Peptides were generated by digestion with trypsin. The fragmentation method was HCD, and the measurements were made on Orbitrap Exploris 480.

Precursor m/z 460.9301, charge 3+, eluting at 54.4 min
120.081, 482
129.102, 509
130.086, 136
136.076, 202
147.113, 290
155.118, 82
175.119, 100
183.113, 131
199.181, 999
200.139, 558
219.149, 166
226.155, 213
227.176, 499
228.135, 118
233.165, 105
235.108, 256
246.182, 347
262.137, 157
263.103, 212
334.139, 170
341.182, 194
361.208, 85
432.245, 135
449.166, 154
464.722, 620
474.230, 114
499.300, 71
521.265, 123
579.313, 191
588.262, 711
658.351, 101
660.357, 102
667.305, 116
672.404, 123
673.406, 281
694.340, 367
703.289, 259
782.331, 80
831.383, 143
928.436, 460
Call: ILLLPKDPNDDK
How sure: confident
Modified residues: none
Mass error: +1.8 ppm
Explained intensity: 53%
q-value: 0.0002
Neutral mass: 1379.768 Da
Order taken from the database: P8-D10
Peak identities: y1 +K at 147.113, y2 +D at 262.137, y5 +PND at 588.262, y6 +D at 703.289, y7 +K at 831.383, y8 +P at 928.436, y8++ at 464.722, y9++ +L at 521.265, b2 +IL at 227.176, y1-H2O at 129.102, y1-NH3 at 130.086, a2 at 199.181, PK internal at 226.155, PKD internal at 341.182, PKDPND internal at 667.305